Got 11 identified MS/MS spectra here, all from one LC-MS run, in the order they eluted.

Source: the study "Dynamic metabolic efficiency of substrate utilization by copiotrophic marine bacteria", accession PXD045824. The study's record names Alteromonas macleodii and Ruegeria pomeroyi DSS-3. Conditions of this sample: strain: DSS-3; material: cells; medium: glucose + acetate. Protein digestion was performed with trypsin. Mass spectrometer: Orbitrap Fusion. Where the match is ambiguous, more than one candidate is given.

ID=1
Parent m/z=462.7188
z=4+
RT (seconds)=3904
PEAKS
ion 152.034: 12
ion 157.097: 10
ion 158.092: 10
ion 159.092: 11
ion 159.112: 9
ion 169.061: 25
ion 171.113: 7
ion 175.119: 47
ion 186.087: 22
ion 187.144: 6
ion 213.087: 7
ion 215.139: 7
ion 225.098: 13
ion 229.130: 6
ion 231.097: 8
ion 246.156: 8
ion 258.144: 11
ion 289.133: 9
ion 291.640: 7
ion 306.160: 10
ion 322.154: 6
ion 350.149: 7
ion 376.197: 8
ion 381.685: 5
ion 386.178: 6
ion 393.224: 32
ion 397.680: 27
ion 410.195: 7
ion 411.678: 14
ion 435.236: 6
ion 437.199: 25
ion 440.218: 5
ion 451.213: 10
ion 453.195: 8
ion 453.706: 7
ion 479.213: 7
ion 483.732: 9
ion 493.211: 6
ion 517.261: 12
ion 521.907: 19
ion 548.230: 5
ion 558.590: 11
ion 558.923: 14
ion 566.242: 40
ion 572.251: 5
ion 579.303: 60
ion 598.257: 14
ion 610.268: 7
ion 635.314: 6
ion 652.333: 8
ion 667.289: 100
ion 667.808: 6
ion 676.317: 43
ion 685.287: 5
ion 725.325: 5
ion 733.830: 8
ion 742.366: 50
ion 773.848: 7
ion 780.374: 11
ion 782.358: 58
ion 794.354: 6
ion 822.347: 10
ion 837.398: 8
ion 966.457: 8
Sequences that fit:
* VGQPDNRDSHYWFAR: very high
Modifications: none | Share of listed intensity explained: 54% | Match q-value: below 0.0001
Ions assigned:
579.303,y4
782.358,y12++
742.366,y5
175.119,y1
676.317,y10++
393.224,y3
186.087,internal GQ
521.907,y12+++
558.923,b14+++ iso1
598.257,internal PDNRD
225.098,internal SH
159.092,W immonium
558.590,b14+++
157.097,b2
158.092,y1-NH3
451.213,y10+++
483.732,y7++
246.156,y2
733.830,y11++
966.457,y7
376.197,y3-NH3
350.149,internal YW
213.087,internal PD
773.848,y12-NH3++
386.178,internal DNR
667.808,y10-NH3++
229.130,y2-NH3
322.154,internal YW-CO
440.218,y6++
685.287,internal PDNRDS
725.325,y11-NH3++
Probable second peptide in the scan: SGLTEMMR, 2+, precursor 462.72. Ions: b3 258.144, y2 306.160, y3 437.199, y4 566.242, y5 667.289, y6 780.374, y7 837.398

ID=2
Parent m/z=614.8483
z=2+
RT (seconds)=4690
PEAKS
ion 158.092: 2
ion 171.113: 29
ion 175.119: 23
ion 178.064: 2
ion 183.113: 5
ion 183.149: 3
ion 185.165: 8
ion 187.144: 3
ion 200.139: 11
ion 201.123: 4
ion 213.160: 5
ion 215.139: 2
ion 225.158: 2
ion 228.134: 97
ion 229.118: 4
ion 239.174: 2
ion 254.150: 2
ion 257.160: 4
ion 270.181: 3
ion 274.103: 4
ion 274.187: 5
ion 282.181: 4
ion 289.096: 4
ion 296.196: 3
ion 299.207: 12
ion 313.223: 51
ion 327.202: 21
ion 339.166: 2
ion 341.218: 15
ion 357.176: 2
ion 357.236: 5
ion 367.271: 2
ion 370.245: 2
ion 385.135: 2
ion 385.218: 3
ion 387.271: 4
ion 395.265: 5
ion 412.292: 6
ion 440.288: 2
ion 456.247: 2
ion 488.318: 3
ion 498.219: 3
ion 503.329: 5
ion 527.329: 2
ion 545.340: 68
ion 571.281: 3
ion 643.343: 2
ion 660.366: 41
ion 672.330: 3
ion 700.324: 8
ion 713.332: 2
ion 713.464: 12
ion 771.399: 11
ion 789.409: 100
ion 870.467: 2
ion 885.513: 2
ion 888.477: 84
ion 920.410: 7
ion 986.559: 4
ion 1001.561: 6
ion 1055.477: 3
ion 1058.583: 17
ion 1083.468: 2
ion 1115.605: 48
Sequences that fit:
* IGGLVEDGTLVR: very high
Modifications: none | Share of listed intensity explained: 86% | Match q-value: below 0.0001
Ions assigned:
789.409,y7
228.134,b3
888.477,y8
545.340,y5
313.223,a4
1115.605,y11
660.366,y6
171.113,b2
175.119,y1
327.202,internal GGLV
1058.583,y10
341.218,b4
200.139,a3
771.399,y7-H2O
185.165,internal LV-CO
412.292,a5
1001.561,y9
274.187,y2
213.160,internal LV
201.123,internal VE-CO
387.271,y3
229.118,internal VE
274.103,internal DGT
257.160,y2-NH3
488.318,y4
270.181,internal GLV
187.144,internal TL-CO
158.092,y1-NH3
370.245,y3-NH3
440.288,b5
870.467,y8-H2O
527.329,y5-H2O
215.139,internal TL
643.343,y6-NH3

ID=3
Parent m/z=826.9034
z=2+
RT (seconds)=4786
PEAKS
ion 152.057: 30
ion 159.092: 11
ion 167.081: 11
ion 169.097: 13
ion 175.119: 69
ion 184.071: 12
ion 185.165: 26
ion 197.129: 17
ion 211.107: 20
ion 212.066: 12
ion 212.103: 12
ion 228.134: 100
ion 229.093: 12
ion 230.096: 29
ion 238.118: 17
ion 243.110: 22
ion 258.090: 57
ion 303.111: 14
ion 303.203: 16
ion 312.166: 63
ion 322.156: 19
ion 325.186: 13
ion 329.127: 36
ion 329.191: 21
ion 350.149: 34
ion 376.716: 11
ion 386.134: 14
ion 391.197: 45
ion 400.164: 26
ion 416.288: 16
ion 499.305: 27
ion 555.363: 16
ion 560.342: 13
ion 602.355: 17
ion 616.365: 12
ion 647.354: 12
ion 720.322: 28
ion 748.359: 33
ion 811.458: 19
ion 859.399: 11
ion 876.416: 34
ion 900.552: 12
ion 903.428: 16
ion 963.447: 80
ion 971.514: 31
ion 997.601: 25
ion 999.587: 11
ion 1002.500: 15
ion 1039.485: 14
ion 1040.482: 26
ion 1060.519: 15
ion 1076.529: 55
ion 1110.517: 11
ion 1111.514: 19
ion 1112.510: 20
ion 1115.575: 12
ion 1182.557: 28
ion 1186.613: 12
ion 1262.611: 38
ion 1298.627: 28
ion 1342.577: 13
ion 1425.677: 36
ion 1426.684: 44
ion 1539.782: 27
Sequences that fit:
* VQYWLSQGAQTTDR: very high
Modifications: none | Share of listed intensity explained: 35% | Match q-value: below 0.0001
Ions assigned:
228.134,b2
963.447,y9
175.119,y1
1076.529,y10
391.197,b3
1426.684,y12 iso1
1262.611,b11
1425.677,y12
876.416,y8
748.359,y7
211.107,b2-NH3
159.092,W immonium

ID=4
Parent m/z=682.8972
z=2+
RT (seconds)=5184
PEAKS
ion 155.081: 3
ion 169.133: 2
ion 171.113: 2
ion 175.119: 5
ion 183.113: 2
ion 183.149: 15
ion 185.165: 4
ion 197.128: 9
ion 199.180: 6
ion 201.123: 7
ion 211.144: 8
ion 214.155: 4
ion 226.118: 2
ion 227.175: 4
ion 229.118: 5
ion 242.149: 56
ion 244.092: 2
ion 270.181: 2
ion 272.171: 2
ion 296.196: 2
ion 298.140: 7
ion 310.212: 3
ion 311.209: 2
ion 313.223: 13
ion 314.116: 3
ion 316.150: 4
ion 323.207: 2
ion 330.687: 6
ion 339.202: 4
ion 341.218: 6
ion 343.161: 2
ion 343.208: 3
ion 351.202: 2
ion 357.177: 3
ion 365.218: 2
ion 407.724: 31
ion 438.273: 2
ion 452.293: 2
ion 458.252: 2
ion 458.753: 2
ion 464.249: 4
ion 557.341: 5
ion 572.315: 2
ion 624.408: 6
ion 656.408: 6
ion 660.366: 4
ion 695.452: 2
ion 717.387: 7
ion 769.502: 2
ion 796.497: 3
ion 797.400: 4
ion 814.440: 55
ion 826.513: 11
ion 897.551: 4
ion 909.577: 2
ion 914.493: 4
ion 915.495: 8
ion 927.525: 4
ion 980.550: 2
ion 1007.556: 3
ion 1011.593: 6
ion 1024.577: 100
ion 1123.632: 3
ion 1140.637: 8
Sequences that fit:
* AGLVPLPGPVTSTR: very high
Modifications: none | Share of listed intensity explained: 71% | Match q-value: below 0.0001
Ions assigned:
1024.577,y10
242.149,b3
814.440,y8
407.724,y8++
183.149,internal PL-CO
313.223,a4
197.128,internal VP
211.144,internal PL
201.123,internal VT
717.387,y7
341.218,b4
175.119,y1
660.366,y6
927.525,y9
214.155,a3
464.249,y4
155.081,internal PG
310.212,internal LVP
1007.556,y10-NH3
323.207,b4-H2O
183.113,internal VT-H2O
169.133,internal VP-CO
351.202,internal PGPV
365.218,internal PLPG
438.273,b5
270.181,internal GLV
Probable second peptide in the scan: IGADVITAPPAVIK, 2+, precursor 682.91. Ions: b2 171.113, b4 357.177, y6 624.408, y8 796.497, y9 909.577

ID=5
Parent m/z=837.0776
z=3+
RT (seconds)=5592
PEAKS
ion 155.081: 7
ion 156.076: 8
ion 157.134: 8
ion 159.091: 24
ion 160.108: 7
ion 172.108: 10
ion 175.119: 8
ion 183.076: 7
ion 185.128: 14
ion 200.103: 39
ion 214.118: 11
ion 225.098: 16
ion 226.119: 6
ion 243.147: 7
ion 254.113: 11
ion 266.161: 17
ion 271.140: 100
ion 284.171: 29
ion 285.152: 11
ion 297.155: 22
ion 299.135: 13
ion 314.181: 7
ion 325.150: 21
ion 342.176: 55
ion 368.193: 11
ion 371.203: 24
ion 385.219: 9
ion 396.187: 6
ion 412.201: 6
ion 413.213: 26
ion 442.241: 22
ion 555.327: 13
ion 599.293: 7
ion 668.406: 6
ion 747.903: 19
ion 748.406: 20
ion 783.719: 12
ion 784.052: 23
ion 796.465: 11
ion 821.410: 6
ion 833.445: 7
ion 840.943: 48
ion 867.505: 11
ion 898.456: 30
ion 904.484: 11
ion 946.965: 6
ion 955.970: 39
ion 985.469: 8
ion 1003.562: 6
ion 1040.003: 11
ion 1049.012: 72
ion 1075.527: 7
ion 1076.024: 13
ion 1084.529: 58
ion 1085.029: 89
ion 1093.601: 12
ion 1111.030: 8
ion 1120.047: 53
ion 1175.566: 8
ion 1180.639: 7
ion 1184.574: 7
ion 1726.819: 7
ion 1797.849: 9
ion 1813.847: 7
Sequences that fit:
* AAQAAWDDWGTRSPEAGALLASHK: very high
Modifications: none | Share of listed intensity explained: 81% | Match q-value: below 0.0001
Ions assigned:
271.140,b3
1085.029,y20++ iso1
1049.012,y19++
1084.529,y20++
342.176,b4
1120.047,y21++
840.943,y16++
200.103,internal AQ
955.970,y18++
898.456,y17++
284.171,y2
413.213,b5
159.091,W immonium
371.203,y3
442.241,y4
325.150,b4-NH3
748.406,y15++ iso1
747.903,y15++
266.161,y2-H2O
225.098,internal SH
185.128,internal AL
555.327,y5
1076.024,y20-NH3++
1093.601,y11
796.465,y8
254.113,b3-NH3
1040.003,y19-H2O++
867.505,y9
172.108,internal AQ-CO
385.219,a5
157.134,internal AL-CO
1175.566,y22-NH3++
1075.527,y20-H2O++
243.147,a3
1180.639,y12
599.293,b6
314.181,a4
668.406,y6
396.187,b5-NH3
946.965,y18-H2O++

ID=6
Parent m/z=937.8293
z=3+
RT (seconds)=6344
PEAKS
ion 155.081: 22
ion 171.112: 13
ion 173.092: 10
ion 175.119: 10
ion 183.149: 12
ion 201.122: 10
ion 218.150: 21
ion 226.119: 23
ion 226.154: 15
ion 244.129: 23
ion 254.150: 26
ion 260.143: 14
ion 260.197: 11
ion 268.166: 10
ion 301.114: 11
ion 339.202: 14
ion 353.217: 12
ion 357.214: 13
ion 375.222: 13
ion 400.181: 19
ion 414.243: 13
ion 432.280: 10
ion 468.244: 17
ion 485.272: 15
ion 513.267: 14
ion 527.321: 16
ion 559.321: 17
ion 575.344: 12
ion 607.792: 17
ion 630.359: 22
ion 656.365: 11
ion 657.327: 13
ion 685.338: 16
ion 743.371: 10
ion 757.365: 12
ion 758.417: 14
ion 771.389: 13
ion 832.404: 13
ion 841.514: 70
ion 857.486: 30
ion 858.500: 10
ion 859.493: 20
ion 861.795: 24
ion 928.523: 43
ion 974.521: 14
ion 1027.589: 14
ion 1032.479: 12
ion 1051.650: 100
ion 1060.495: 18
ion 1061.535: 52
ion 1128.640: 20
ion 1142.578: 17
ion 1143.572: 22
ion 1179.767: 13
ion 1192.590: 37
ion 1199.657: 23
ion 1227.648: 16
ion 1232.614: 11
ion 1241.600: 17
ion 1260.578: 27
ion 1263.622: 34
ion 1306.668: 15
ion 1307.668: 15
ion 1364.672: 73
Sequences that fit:
* AEPGNANHLGAPMPGVVATVAVQAGQQVK: high
* IDKGLEDEANGVQMMKPIPGLAATLAK with an M+1 precursor: very low
Modifications: none | Share of listed intensity explained: 25% | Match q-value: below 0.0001
Ions assigned (top candidate):
928.523,y9
857.486,y8
1260.578,b13
254.150,internal PGV
226.119,internal GAP
630.359,y6
1128.640,y11
559.321,y5
485.272,y4-NH3
339.202,internal LGAP
758.417,y7
1027.589,y10
357.214,y3-NH3
1032.479,b11
757.365,b16++
353.217,internal PGVV
173.092,a2

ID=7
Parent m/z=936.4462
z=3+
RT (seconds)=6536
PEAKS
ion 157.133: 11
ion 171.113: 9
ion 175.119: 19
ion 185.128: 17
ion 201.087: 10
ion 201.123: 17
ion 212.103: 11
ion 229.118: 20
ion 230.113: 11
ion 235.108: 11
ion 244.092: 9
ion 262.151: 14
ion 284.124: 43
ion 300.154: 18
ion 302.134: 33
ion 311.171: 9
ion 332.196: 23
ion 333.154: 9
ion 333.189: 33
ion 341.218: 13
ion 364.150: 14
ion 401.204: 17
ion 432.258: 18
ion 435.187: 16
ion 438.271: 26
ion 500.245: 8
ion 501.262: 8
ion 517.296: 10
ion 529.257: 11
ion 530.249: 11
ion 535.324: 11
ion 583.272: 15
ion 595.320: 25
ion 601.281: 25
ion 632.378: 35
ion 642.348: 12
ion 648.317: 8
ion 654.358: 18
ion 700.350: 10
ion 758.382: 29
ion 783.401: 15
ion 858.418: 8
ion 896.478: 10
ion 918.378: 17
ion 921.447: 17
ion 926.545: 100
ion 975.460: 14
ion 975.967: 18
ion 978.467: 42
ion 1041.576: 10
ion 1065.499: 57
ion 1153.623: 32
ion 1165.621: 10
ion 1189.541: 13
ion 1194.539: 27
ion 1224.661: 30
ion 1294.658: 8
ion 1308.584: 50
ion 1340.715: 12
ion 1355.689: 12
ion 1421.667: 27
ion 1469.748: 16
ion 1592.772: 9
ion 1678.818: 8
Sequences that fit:
* DSVVEAVGTPSSSGLLNESGYYYVASR: very high
Modifications: none | Share of listed intensity explained: 54% | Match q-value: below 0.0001
Ions assigned:
1065.499,y9
1308.584,y11
284.124,b3-H2O
978.467,y8
302.134,b3
333.189,y3
758.382,y6
1421.667,y12
1194.539,y10
601.281,b6
595.320,y5
229.118,internal VE
175.119,y1
300.154,internal VEA
432.258,y4
975.967,y18++ iso1
401.204,b4
201.123,internal VE-CO
921.447,y7
583.272,b6-H2O
262.151,y2
975.460,y18++
341.218,internal LLN
529.257,internal PSSSGL
530.249,b5
700.350,b7
201.087,internal EA
171.113,internal AV
244.092,internal NE
858.418,b9
1678.818,y15

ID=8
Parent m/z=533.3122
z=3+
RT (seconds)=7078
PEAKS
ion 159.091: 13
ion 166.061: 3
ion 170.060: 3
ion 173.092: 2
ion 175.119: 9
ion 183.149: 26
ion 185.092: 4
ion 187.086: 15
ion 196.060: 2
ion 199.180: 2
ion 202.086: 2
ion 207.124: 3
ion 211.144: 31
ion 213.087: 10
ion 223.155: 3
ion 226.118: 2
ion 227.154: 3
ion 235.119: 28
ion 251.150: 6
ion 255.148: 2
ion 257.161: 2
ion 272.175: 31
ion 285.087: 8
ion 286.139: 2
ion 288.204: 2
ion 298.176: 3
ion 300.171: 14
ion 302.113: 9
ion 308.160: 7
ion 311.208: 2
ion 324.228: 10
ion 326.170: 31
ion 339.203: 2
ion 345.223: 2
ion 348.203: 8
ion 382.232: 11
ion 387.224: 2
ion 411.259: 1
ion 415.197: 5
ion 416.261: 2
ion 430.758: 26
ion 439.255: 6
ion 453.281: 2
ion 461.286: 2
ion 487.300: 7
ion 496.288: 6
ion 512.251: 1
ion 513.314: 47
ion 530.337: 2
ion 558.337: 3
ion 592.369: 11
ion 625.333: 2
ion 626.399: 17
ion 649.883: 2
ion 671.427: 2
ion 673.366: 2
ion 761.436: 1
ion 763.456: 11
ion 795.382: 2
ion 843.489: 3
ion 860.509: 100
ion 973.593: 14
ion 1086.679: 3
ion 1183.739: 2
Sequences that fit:
* LWDPILPHLPAGLR: very high
Modifications: none | Share of listed intensity explained: 89% | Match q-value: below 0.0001
Ions assigned:
860.509,y8
513.314,y5
326.170,internal DPI
211.144,internal PI
272.175,a2
235.119,internal PH
183.149,internal PI-CO
430.758,y8++
626.399,y6
973.593,y9
300.171,b2
159.091,W immonium
592.369,y11++
763.456,y7
382.232,y7++
213.087,internal DP
324.228,internal PIL
302.113,internal WD
175.119,y1
348.203,internal LPH
487.300,y9++
439.255,internal DPIL
251.150,internal HL
496.288,y5-NH3
415.197,b3
185.092,internal DP-CO
207.124,internal PH-CO
558.337,internal PILPH
1086.679,y10
843.489,y8-NH3
223.155,internal HL-CO
649.883,y12++
288.204,y2
671.427,internal PILPHL
257.161,y5++
339.203,internal LPAG
416.261,y4
226.118,internal PAG
461.286,internal ILPH
1183.739,y11
345.223,y3
625.333,b5
512.251,b4

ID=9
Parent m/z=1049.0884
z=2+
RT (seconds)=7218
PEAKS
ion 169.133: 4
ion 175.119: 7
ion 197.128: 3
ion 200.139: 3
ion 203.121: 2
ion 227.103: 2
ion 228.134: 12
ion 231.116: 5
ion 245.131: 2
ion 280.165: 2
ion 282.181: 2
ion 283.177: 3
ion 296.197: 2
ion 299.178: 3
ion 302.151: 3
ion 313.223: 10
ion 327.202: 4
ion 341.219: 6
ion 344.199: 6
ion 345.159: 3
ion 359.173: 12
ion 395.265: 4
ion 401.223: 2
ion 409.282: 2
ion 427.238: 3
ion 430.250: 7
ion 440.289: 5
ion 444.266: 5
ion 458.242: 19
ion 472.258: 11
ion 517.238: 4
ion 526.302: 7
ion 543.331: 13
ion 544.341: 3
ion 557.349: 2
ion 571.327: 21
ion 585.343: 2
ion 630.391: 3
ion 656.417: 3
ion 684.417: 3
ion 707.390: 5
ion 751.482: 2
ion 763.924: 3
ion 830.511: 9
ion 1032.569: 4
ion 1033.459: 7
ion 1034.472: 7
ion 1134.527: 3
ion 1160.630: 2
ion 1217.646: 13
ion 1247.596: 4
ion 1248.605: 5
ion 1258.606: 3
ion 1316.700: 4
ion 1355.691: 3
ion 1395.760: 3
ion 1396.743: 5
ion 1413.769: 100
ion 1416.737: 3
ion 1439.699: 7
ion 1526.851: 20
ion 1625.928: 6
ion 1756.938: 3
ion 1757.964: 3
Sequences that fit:
* IGGIMVLPVGQSDTVQTLIR: very high
Modifications: none | Share of listed intensity explained: 71% | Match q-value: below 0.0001
Ions assigned:
1413.769,y13
571.327,b6
1526.851,y14
1217.646,y11
543.331,a6
359.173,internal GGIM
228.134,b3
472.258,b5
313.223,a4
830.511,y7
175.119,y1
341.219,b4
1625.928,y15
344.199,internal IMV
231.116,internal MV
707.390,y13++
444.266,a5
1396.743,y13-NH3
1032.569,y9
1316.700,y12
169.133,internal PV-CO
197.128,internal PV
1756.938,y16
302.151,internal GIM
1395.760,y13-H2O
763.924,y14++
684.417,b7
200.139,a3
656.417,a7
630.391,y5
203.121,internal MV-CO
1160.630,y10
245.131,internal IM
409.282,internal VLPV
401.223,internal GIMV

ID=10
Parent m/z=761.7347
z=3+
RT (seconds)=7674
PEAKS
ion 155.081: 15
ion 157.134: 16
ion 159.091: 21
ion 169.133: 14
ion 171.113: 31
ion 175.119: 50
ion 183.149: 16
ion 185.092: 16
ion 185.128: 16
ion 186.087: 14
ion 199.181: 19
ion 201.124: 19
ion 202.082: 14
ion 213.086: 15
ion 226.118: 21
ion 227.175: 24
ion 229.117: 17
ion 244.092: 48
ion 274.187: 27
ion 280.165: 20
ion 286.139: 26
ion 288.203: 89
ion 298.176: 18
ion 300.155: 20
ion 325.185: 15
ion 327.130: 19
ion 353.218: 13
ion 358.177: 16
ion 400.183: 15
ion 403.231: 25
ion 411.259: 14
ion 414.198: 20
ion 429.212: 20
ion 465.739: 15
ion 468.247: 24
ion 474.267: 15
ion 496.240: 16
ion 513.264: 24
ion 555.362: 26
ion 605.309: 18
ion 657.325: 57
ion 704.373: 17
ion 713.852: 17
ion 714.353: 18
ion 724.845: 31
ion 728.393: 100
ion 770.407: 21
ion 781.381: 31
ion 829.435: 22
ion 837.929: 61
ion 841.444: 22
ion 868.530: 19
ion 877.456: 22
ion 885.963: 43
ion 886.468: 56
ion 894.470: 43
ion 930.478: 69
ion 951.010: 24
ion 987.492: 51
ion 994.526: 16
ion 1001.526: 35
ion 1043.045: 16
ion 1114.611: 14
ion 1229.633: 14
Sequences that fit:
* GIDQVPPYALDLATTPIDDLR: very high
Modifications: none | Share of listed intensity explained: 46% | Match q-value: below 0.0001
Ions assigned:
728.393,y6
288.203,y2
930.478,y8
657.325,internal PPYALD
886.468,y16++ iso1
175.119,y1
885.963,y16++
1001.526,y9
171.113,b2
286.139,b3
403.231,y3
513.264,b5
829.435,y7
877.456,y16-NH3++
429.212,internal PPYA
414.198,b4
300.155,internal ALD
358.177,internal PPY
496.240,b5-NH3
325.185,internal QVP
1229.633,y11
1114.611,y10

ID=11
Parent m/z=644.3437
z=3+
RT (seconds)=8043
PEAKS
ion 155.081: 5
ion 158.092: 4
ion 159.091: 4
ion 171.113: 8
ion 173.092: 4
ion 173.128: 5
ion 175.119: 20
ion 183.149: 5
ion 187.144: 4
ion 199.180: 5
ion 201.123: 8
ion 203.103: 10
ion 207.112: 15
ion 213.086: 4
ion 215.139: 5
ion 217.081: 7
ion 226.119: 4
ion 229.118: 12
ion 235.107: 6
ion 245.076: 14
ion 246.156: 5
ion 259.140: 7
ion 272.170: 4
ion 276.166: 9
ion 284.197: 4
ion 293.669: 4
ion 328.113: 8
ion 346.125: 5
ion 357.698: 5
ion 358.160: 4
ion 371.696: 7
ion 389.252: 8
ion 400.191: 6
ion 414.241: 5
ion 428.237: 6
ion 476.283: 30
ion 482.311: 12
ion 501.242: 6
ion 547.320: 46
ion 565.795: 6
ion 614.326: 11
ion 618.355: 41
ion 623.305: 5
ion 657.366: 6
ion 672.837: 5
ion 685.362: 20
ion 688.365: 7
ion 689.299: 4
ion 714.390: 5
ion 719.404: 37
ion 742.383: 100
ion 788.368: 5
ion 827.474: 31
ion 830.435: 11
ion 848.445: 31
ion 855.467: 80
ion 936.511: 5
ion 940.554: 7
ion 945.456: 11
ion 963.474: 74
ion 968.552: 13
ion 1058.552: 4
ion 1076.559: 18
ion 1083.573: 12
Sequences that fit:
* ARGDTLAGLIDETAASLTR: very high
Modifications: none | Share of listed intensity explained: 86% | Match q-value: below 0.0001
Ions assigned:
742.383,b8
855.467,b9
963.474,y9
547.320,y5
618.355,y6
719.404,y7
827.474,a9
848.445,y8
476.283,y4
685.362,b7
175.119,y1
1076.559,y10
245.076,internal DE
968.552,b10
1083.573,b11
229.118,internal ID
614.326,b6
945.456,y9-H2O
830.435,y8-H2O
276.166,y2
389.252,y3
328.113,internal DET-H2O
201.123,internal SL
171.113,internal GL
259.140,y2-NH3
371.696,b8++
217.081,internal DT
940.554,a10
501.242,b5
400.191,b4
428.237,b9++
657.366,a7
714.390,a8
346.125,internal DET
215.139,internal TL
173.128,internal SL-CO
155.081,internal TA-H2O
187.144,internal TL-CO
173.092,internal TA
158.092,y1-NH3
284.197,internal GLI
358.160,internal IDE
1058.552,y10-H2O